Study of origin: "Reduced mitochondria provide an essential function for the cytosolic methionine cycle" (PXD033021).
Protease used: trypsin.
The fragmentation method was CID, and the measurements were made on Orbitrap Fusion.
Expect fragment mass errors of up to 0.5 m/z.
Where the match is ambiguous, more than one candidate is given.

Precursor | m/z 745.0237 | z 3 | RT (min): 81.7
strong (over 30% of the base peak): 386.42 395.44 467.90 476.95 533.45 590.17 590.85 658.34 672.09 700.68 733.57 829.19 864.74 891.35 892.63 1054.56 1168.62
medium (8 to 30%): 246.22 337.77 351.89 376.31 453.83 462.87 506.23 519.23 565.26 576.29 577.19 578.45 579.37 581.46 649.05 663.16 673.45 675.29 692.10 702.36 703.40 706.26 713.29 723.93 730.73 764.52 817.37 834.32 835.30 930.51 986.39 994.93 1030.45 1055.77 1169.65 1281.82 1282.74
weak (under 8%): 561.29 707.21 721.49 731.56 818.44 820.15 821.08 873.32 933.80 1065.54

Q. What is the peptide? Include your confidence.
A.
  [TMT6plex]-AYTHSYLNYGQEAMEAR (confidence 99%)

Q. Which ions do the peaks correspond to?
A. 246.22: y2 +AR | 506.23: y4 +ME | 577.19: y5 +A | 706.26: y6 +E | 834.32: y7 +Q | 891.35: y8 +G | 1054.56: y9 +Y | 1168.62: y10 +N | 565.26: b3 +[TMT6plex]-AYT | 702.36: b4 +H | 351.89: b4^2 | 395.44: b5^2 +S | 476.95: b6^2 +Y | 1065.54: b7 +L | 533.45: b7^2 | 590.17: b8^2 +N | 672.09: b9^2 +Y | 700.68: b10^2 +G | 764.52: b11^2 +Q | 829.19: b12^2 +E | 864.74: b13^2 +A | 994.93: b15^2 +ME | 1030.45: b16^2 +A | 817.37: y7-NH3 | 873.32: y8-H2O | 581.46: b8-H2O^2 | 703.40: b4 iso1 | 707.21: y6 iso1 | 818.44: y7-NH3 iso1 | 835.30: y7 iso1 | 1169.65: y10 iso1

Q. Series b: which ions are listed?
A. b3, b4, b5, b6, b7, b8, b9, b10, b11, b12, b13, b15 and b16.

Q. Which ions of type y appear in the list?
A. y2, y4, y5, y6, y7, y8, y9 and y10.